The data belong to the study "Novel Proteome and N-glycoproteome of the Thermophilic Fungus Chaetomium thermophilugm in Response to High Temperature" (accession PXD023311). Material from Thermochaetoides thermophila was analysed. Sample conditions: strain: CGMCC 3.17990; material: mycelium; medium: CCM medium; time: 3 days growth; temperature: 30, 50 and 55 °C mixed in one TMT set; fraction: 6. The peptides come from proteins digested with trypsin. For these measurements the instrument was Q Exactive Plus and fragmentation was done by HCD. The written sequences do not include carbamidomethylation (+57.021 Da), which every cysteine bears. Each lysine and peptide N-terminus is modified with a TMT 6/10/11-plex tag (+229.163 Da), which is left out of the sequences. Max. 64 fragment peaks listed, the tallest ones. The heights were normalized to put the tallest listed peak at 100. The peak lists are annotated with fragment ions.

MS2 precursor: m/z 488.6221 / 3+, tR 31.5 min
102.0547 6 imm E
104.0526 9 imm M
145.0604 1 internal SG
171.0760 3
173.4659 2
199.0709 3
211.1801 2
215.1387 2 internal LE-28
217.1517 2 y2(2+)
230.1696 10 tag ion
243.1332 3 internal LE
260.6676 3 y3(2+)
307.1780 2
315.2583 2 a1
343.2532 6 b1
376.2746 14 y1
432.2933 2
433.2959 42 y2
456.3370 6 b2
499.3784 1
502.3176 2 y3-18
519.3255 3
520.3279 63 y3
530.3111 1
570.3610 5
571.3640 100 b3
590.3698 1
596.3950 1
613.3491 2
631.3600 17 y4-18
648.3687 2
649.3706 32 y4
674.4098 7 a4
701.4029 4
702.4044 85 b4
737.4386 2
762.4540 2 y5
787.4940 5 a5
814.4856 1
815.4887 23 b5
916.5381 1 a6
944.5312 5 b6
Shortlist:
1. LIDMLESGK (prob. 0.99)
Modified residues: only the fixed ones; Theoretical neutral mass: 1462.8471 Da; Precursor error: -1.8 ppm; Bonds covered: 8 of 8; Source protein: ATP-dependent RNA helicase DBP2 (DBP2, G0SFM2); Protein positions: 263-271; Organism: Chaetomium thermophilum